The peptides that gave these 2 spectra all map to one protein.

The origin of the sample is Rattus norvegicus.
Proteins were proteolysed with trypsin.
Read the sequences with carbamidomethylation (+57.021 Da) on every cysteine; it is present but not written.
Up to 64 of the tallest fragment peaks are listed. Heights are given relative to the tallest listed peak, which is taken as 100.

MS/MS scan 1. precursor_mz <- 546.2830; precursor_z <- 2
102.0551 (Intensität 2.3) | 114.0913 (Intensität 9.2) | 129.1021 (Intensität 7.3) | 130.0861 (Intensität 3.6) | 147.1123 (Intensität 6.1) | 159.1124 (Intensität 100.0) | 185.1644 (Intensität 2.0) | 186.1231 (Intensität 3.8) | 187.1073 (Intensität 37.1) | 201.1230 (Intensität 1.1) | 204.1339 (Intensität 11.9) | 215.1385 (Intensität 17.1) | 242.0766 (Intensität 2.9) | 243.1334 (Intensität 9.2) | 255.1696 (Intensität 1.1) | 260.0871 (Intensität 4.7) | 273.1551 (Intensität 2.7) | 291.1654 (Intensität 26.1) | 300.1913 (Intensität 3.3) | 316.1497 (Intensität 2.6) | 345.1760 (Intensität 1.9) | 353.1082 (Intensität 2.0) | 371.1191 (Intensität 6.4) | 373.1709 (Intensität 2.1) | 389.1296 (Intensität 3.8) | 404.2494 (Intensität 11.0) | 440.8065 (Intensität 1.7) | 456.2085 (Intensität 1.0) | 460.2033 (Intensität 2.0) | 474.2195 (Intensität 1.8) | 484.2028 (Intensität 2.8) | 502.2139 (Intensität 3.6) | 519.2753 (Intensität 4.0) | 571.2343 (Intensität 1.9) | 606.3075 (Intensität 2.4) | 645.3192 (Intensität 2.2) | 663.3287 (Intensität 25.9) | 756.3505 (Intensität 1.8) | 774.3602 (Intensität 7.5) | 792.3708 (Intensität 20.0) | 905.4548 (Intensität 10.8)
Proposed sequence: SVIEGSDLSGK (confident)
Labelled peaks: 159.1124 (a2), 187.1073 (b2), 291.1654 (y3), 663.3287 (y7), 792.3708 (y8), 215.1385 (internal IE-CO), 204.1339 (y2), 404.2494 (y4), 905.4548 (y9), 243.1334 (internal IE), 774.3602 (y8-H2O), 129.1021 (y1-H2O), 147.1123 (y1), 260.0871 (internal GSD), 519.2753 (y5), 389.1296 (internal EGSD), 186.1231 (y2-H2O), 130.0861 (y1-NH3), 300.1913 (b3), 242.0766 (internal GSD-H2O), 273.1551 (y3-H2O), 316.1497 (internal SDL), 606.3075 (y6), 102.0551 (imm(E)), 645.3192 (y7-H2O), 373.1709 (internal GSDL), 201.1230 (internal LS)

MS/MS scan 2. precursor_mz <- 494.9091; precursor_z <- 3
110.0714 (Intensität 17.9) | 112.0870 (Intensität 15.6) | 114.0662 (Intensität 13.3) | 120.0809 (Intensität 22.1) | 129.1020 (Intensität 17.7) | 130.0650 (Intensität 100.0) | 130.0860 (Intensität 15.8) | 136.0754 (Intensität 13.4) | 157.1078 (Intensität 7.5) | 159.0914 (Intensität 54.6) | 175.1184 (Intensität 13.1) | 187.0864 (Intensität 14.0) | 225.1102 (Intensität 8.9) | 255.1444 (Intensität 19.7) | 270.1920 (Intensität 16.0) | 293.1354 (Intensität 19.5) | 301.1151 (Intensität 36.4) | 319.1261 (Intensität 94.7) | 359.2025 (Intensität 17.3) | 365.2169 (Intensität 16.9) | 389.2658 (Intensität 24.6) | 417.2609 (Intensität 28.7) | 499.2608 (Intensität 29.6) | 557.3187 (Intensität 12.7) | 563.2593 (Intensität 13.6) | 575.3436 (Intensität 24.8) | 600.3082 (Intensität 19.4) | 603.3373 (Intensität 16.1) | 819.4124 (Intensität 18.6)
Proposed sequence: RLFWTDTGM(ox)SPR (confident)
Labelled peaks: 159.0914 (imm(W)), 499.2608 (y5-CH4SO), 417.2609 (b3), 575.3436 (a4), 389.2658 (a3), 120.0809 (imm(F)), 255.1444 (y2-NH3), 600.3082 (y6-CH4SO), 819.4124 (b6), 359.2025 (y3), 603.3373 (b4), 270.1920 (b2), 112.0870 (imm(R-NH3)), 563.2593 (y5), 175.1184 (y1), 157.1078 (y1-H2O)

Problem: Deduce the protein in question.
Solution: Pro-epidermal growth factor (Egf, P07522).

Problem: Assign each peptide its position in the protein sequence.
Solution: SVIEGSDLSGK (579-589), RLFWTDTGMSPR (613-624).

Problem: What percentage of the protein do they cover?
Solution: Residues covered: 23; residues in the protein: 1133; coverage: 2%.